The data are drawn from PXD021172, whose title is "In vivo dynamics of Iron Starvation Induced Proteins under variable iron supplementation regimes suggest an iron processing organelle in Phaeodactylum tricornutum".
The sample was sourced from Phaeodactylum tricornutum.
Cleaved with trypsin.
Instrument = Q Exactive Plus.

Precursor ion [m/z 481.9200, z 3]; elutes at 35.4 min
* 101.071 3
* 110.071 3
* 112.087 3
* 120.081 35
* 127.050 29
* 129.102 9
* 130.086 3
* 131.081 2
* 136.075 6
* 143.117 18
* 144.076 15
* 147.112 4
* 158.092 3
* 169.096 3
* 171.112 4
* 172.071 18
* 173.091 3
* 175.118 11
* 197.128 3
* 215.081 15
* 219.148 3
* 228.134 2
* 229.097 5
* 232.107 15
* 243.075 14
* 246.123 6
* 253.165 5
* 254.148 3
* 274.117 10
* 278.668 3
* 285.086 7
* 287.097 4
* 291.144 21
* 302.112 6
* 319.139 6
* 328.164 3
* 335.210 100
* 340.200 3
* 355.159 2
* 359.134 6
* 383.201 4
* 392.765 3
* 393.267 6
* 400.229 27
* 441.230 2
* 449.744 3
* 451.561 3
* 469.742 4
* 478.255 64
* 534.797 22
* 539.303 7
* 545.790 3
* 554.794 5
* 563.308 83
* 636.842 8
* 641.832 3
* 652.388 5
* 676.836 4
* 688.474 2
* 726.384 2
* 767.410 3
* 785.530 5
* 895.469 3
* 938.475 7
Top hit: [Carbamidomethyl]-NFGIGNDIRPAGR
Confidence in the match: 0.80
Not ruled out: none
Peak labels: Imm-R-17 at 112.09, Imm-F at 120.08, internal GI-28 at 143.12, a1 at 144.08, y1-17 at 158.09, internal PA at 169.10, internal GI at 171.11, b1 at 172.07, y1 at 175.12, internal GIG at 228.13, y5(2+) at 278.67, internal GND at 287.10, a2 at 291.14, b2-17 at 302.11, b2 at 319.14, y6(2+) at 335.21, b3-17 at 359.13, y4-17 at 383.20, y4 at 400.23, y8-17(2+) at 441.23, y8(2+) at 449.74, y9-17(2+) at 469.74, y9(2+) at 478.26, y10(2+) at 534.80, y5-17 at 539.30, y11-17(2+) at 554.79, y11(2+) at 563.31, y12(2+) at 636.84, y6-17 at 652.39, y7-17 at 767.41, y9-17 at 938.48